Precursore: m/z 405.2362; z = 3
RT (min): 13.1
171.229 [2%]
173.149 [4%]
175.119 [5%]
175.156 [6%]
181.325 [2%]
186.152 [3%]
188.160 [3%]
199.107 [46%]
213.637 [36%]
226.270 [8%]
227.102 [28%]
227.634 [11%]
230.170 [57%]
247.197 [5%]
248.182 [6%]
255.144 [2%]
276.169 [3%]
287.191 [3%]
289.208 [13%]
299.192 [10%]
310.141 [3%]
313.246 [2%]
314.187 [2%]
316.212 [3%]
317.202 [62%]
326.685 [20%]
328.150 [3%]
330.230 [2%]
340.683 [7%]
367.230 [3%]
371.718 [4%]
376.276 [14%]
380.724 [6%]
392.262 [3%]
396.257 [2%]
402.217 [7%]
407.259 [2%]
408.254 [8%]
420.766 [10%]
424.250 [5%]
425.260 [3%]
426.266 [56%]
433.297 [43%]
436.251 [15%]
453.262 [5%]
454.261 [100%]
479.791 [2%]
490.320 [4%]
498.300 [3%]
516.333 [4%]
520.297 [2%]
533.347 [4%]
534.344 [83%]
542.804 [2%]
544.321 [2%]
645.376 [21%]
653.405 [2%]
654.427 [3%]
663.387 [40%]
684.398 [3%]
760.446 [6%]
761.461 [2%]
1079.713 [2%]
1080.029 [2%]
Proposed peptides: {"[TMT6plex]-SHPETGK[TMT6plex]": "99%"}
Molecular formula: C47[13C]8H90N12[15N]2O16
Calculated mass: 1212.6868 Da
Explained intensity: 75%
Bonds covered: 6 of 6
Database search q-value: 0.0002
Protein match: Zinc finger protein 217 (ZNF217, O75362)
Protein positions: 275-281
Taxon: Homo sapiens
Measured neutral mass: 1212.687 Da
Order not fixed by the main ion series: none
Assigned peaks: 199.107 internal-PE-CO, 227.102 internal-PE, 227.634 b2++, 230.170 tag ion, 289.208 a1+, 310.141 internal-PET-H2O, 317.202 b1+, 328.150 internal-PET, 340.683 b4++, 371.718 y5-H2O++, 376.276 y1+, 380.724 y5++, 426.266 a2+, 433.297 y2+, 436.251 b2-H2O+, 454.261 b2+, 516.333 y3-H2O+, 534.344 y3+, 645.376 y4-H2O+, 663.387 y4+, 760.446 y5+

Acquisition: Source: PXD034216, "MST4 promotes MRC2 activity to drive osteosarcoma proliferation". Organism: Homo sapiens. The sample: strain: SaOS-2; material: osteosarcoma cells; tmt mix: MST4 overexpression and empty vector control, three replicates each. Proteolysis was carried out with trypsin. Setup: Orbitrap Fusion, HCD.